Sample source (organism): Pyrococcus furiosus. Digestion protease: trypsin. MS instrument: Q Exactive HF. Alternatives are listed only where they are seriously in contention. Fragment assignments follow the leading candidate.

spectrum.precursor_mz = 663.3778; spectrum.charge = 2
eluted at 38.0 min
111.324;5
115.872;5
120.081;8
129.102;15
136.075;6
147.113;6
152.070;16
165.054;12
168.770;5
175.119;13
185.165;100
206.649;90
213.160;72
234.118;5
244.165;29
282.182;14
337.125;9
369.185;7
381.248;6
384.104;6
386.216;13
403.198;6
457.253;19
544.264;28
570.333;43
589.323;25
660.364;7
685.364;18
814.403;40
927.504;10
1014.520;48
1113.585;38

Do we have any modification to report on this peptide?
Modifications to report: none.

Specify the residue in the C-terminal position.
Arginine, symbol R.

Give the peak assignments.
175.119,y1
386.216,y3
457.253,y4
570.333,y5
685.364,y6
814.403,y7
927.504,y8
1014.520,y9
1113.585,y10
213.160,b2
369.185,y3-NH3
381.248,b4-H2O
185.165,a2
282.182,int(IAP)

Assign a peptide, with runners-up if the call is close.
VIVSIEDIAPNR 99%